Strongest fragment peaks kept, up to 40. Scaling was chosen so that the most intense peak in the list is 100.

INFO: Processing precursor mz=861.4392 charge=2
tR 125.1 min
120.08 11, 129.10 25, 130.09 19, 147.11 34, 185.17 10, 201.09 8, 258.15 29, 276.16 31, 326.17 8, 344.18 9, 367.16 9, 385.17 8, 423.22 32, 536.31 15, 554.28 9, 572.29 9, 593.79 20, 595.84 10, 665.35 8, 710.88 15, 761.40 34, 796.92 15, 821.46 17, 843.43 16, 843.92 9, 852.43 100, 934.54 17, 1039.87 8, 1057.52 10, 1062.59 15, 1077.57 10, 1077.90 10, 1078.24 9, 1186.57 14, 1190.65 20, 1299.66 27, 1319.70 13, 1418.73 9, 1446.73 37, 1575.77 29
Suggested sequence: EATTEQQLRELFEK
Est. probability: 0.99
Mods: none; Molecular formula: C74H120N20O27; Monoisotopic mass: 1720.8632 Da; Explained intensity: 84%; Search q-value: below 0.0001; From protein: Betaine--homocysteine S-methyltransferase 1 (Bhmt, O35490); Species: Mus musculus; Observed mass: 1720.864 Da; Order taken from the database: none
Fragment ions: precursor-H2O 2+ 852.43, b12 1446.73, y1 147.11, y12 2+ 761.40, y3 423.22, y2 276.16, y2-H2O 258.15, b13 1575.77, b11 1299.66, y1-H2O 129.10, b10 2+ 593.79, y9 1190.65, y1-NH3 130.09, y6 821.46, y7 934.54, y11 2+ 710.88, y4 536.31, y8 1062.59, y13 2+ 796.92, b10 1186.57, y10 1319.70, F immonium 120.08, b9 1057.52, y9 2+ 595.84, a12 1418.73, b4-H2O 385.17, y5 665.35, b2 201.09

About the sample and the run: Sample source (organism): Mus musculus. The sample: material: primary hepatocytes; genotype: liver-specific Cluh knockout. Proteolysis was carried out with trypsin. The mass spectrometer used was Q Exactive, with HCD as the fragmentation method.